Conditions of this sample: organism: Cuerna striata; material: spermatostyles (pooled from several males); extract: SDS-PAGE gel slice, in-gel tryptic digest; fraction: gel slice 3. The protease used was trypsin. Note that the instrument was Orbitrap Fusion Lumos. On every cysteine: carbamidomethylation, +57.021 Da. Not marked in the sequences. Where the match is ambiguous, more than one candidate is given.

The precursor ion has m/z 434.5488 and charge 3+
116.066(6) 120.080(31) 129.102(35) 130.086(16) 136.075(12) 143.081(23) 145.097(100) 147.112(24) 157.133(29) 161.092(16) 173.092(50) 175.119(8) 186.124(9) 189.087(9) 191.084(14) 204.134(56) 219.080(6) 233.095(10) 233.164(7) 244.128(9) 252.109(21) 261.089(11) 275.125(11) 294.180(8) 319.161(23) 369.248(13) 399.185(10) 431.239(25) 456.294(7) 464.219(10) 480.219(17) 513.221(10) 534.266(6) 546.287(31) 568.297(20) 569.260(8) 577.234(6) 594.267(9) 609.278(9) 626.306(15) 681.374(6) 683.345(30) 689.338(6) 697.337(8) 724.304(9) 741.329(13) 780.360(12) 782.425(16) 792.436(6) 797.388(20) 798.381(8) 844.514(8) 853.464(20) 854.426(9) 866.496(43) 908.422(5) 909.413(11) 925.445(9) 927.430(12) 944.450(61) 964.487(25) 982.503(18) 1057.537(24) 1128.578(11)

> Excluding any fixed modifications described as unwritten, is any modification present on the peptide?
No modifications to list.

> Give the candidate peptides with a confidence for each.
TSMEATIHHFK (prob. 0.99)

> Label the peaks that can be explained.
y1+ +K at 147.112; y2+ +F at 294.180; y3+ +H at 431.239; y4+ +H at 568.297; y5+ +I at 681.374; y6+ +T at 782.425; y7+ +A at 853.464; y8+ +E at 982.503; b2+ +TS at 189.087; y1-H2O+ at 129.102; y1-NH3+ at 130.086; y8-H2O+ at 964.487; b10-H2O++ at 569.260; a2+ at 161.092; F immonium at 120.080

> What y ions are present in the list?
y1, y2, y3, y4, y5, y6, y7 and y8.

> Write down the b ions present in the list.
b2.